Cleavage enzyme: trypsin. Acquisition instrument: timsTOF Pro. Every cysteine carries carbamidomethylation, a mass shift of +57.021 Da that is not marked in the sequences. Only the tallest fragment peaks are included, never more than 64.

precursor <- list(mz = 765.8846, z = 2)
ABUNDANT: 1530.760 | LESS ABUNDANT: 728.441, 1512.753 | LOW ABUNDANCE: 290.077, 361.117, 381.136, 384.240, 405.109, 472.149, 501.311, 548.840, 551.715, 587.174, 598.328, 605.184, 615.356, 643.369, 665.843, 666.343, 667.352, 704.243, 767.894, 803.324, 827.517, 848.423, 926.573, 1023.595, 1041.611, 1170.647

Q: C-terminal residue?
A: Lysine [K].

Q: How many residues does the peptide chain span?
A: Its length is 13 residues.

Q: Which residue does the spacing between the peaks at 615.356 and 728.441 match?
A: The residue matching the gap of 113.085 is leucine or isoleucine (L/I), residue mass 113.084.

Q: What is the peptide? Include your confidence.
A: EACEDVVLNRPTK (almost certain)

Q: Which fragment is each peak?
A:
ion	m/z
prec	1530.76
y6	728.44
y9	1041.61
y8	926.57
y7	827.52
y5	615.36
b5-H2O	587.17
y4	501.31
b6	704.24
internal-CED	405.11
y11 2+ isotope	666.34
b5	605.18
b7	803.32
b4-H2O	472.15
b3	361.12
y10	1170.65
y11 2+	665.84
y9-H2O	1023.60
y5-NH3	598.33

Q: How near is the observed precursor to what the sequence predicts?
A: Calculated m/z: 765.8827; error: +2.5 ppm.